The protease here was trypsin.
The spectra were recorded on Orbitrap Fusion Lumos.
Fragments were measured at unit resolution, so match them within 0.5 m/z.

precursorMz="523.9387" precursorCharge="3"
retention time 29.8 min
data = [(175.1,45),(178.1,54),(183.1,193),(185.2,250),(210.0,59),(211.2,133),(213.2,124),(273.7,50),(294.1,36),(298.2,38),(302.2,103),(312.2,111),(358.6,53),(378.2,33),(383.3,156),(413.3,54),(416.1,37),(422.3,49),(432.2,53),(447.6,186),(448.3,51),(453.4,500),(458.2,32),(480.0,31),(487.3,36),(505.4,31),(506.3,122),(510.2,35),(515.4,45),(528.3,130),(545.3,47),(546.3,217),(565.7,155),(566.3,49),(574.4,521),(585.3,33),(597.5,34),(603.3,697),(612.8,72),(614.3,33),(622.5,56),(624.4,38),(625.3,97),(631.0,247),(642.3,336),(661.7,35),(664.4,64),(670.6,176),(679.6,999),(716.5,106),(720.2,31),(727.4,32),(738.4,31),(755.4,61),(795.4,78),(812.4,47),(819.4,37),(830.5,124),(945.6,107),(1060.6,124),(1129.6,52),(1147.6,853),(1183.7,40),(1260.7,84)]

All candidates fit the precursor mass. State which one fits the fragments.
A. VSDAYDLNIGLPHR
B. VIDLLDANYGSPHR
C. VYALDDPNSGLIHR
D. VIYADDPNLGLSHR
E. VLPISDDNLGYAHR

E, peptide VLPISDDNLGYAHR.

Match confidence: very high
Marked peaks: 175.1 is y(1), 312.2 is y(2), 383.3 is y(3), 546.3 is y(4), 273.7 is y(4)²⁺, 603.3 is y(5), 302.2 is y(5)²⁺, 716.5 is y(6), 830.5 is y(7), 945.6 is y(8), 1060.6 is y(9), 1147.6 is y(10), 574.4 is y(10)²⁺, 1260.7 is y(11), 631.0 is y(11)²⁺, 679.6 is y(12)²⁺, 453.4 is y(12)³⁺, 213.2 is b(2), 510.2 is b(5), 625.3 is b(6), 528.3 is y(4)-H2O, 185.2 is a(2), 447.6 is y(12)-H2O³⁺ or y(12)-NH3³⁺